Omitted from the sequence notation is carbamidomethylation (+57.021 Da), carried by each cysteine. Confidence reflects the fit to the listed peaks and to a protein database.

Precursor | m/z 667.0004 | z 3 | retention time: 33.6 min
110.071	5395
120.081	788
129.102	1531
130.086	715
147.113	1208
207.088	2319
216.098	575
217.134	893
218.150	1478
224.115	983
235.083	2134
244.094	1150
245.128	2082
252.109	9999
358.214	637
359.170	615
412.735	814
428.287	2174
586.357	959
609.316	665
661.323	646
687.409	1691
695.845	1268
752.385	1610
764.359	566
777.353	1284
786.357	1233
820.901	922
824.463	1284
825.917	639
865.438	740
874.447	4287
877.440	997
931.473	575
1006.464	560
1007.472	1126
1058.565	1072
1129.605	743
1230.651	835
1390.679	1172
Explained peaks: y1 +K = 147.113 | y2 +A = 218.150 | y4 +PL = 428.287 | y6 +SA = 586.357 | y7 +T = 687.409 | y8 +H = 824.463 | y8^2 = 412.735 | y10 +SF = 1058.565 | y11 +A = 1129.605 | y12 +T = 1230.651 | y13 +C = 1390.679 | y13^2 = 695.845 | y14^2 +I = 752.385 | y15^2 +F = 825.917 | y16^2 +P = 874.447 | y17^2 +N = 931.473 | b2 +HN = 252.109 | b5 +PFI = 609.316 | b14^2 = 786.357 | y1-H2O = 129.102 | y1-NH3 = 130.086 | y16-H2O^2 = 865.438 | b2-NH3 = 235.083 | b14-H2O^2 = 777.353 | a2 = 224.115 | precursor-NH3^3 = 661.323 | internal-PF-CO = 217.134 | internal-PF = 245.128 | internal-PFI = 358.214 | internal-NPF = 359.170 | imm. H = 110.071 | imm. F = 120.081
Rank 1: HNPFICTASFHTSAPLAK, probability 99%
Mods: only the fixed ones | Elemental formula: C90H135N25O25S | Monoisotopic mass: 1997.9782 Da | Matched intensity: 86% | Neutral mass: 1997.979 Da | Residues whose order the peaks leave open: S9-F10, S13-A14, P15-L16

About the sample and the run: The sample: run type: standard. Acquired with HCD fragmentation. The sample consists of synthetic peptides.